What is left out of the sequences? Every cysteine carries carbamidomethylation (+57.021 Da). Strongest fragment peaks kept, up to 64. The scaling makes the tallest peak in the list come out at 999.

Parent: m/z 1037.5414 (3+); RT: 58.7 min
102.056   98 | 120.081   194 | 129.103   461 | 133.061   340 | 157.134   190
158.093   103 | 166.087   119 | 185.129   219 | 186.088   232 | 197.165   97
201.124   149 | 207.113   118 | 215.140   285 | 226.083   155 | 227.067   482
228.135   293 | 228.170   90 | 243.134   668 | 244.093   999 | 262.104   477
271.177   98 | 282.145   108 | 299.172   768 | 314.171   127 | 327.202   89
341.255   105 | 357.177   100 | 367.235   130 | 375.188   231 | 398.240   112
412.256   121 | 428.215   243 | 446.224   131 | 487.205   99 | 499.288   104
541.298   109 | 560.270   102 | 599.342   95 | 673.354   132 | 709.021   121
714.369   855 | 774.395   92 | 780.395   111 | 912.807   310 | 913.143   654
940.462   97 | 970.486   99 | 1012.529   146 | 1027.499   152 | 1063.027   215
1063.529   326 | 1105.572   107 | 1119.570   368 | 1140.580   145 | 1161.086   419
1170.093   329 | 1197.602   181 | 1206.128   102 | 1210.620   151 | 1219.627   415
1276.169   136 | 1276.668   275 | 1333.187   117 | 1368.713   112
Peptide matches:
* KVLEEDPESLGLSDAEARNALTVLNALEN	45%
* KVLEEDPESIGLSDAEARNALTVLNALEN	45%
Precursor neutral mass: 3109.602 Da
Peak labels, assuming the first: immonium E at 102.056, y1 at 133.061, AL-CO internal at 157.134, NA-CO internal at 158.093, AL internal at 185.129, NA internal at 186.088, SL internal at 201.124, LT internal at 215.140, LN internal at 228.135, b2 at 228.170, LE internal at 243.134, y2-H2O at 244.093, y2 at 262.104, NAL internal at 299.172, ALE internal at 314.171, VLN internal at 327.202, b3 at 341.255, y3-H2O at 357.177, y3 at 375.188, VLNA internal at 398.240, LNAL internal at 412.256, y4-H2O at 428.215, y4 at 446.224, LEED internal at 487.205, y5 at 560.270, b5 at 599.342, y6 at 673.354, b6 at 714.369, b8 at 940.462, b18^2 at 970.486, b9 at 1027.499, b20^2 at 1063.027, b20^2 isotope at 1063.529, b21^2 at 1119.570, b10 at 1140.580, b22-H2O^2 at 1161.086, b22^2 at 1170.093, b11 at 1197.602, b23-H2O^2 at 1210.620, b23^2 at 1219.627, b24^2 at 1276.169, b24^2 isotope at 1276.668, b25^2 at 1333.187, b26^2 at 1368.713

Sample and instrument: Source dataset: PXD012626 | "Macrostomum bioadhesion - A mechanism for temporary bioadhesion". In terms of species, the sample is from Macrostomum lignano. The sample: strain: DV1; material: tail tissue; extract: deglycosylated. The digest was prepared with Lys-N. Measured on Q Exactive (HCD).